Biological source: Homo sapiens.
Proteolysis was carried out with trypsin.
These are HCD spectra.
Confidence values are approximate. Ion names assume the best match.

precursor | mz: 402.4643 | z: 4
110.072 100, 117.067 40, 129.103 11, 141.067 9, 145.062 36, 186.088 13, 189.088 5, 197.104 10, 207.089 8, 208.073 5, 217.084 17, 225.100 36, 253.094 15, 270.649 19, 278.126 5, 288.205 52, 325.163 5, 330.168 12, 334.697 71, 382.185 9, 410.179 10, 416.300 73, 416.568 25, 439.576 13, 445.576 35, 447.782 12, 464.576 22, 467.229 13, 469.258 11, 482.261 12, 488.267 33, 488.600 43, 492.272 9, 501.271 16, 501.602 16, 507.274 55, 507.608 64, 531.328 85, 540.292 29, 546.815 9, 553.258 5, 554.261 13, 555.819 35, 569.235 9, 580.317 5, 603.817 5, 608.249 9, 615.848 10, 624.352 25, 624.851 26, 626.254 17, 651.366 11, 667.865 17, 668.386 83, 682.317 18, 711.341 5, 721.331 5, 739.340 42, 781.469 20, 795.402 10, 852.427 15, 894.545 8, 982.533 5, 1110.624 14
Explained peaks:
416.30 y3 +LRK
531.33 y4 +N[Deamidated]
668.39 y5 +H
334.70 y5²⁺
781.47 y6 +I
894.55 y7 +L
447.78 y7²⁺
1110.62 y9 +SE
555.82 y9²⁺
624.35 y10²⁺ +H
416.57 y10³⁺
667.87 y11²⁺ +S
445.58 y11³⁺
469.26 y12³⁺ +A
488.27 y13³⁺ +G
507.27 y14³⁺ +G
145.06 b2 +SG
129.10 y1-H2O
651.37 y5-NH3
546.82 y9-H2O²⁺
117.07 a2
186.09 internal GGA
189.09 internal SE-CO
197.10 internal SH-CO
207.09 internal SH-H2O
217.08 internal SE
225.10 internal SH
253.09 internal HN[Deamidated]
330.17 internal SEL
467.23 internal HSEL
110.07 imm. H
488.60 y13³⁺ 13C
507.61 y14³⁺ 13C
624.85 y10²⁺ 13C
Proposed sequence: SGGASHSELIHN[Deamidated]LRK
Chance of being right: 0.99
Modifications: deamidation on N12; Chemical formula: C67H111N23O23; Intensity explained: 72%; Cleavages seen: 11 of 14; From protein: Protein-L-isoaspartate(D-aspartate) O-methyltransferase (PCMT1, P22061); Protein positions: 5-19